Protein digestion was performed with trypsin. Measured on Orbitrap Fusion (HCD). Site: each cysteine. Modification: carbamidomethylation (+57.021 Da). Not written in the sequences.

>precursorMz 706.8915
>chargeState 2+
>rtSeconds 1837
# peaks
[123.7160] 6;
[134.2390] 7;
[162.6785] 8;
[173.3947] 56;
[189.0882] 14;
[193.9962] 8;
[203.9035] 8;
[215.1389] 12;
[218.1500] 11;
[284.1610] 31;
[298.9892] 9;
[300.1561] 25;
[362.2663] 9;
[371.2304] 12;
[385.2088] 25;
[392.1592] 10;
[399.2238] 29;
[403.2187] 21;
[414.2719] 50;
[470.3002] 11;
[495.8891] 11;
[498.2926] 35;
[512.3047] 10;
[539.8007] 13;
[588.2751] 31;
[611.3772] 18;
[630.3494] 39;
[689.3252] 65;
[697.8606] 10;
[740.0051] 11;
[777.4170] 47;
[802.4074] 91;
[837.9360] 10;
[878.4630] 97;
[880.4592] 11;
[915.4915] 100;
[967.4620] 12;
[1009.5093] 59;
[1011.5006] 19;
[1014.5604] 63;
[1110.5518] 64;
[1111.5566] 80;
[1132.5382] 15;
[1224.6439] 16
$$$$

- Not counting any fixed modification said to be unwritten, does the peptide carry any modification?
  Modifications to report: none.

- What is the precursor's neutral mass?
  From (m/z − 1.00728) × 2 we get 1411.768 Da.

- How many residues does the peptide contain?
  It contains 13 residues.

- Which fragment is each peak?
  588.2751 [y5] | 689.3252 [y6] | 802.4074 [y7] | 915.4915 [y8] | 1014.5604 [y9] | 300.1561 [b3] | 399.2238 [b4] | 498.2926 [b5] | 611.3772 [b6] | 371.2304 [a4] | 470.3002 [a5] | 385.2088 [internal ADVV]

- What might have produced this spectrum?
  1. LADVVIITSDNPR [99%]

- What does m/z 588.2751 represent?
  m/z 588.2751, ion y5, the last 5 residues (SDNPR), charge 1+.

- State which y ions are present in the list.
  y5, y6, y7, y8 and y9.

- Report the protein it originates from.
  UDP-N-acetylmuramoyl-L-alanyl-D-glutamate--2,6-diaminopimelate ligase (murE2, A0A0D8FTN9), residues 377 to 389.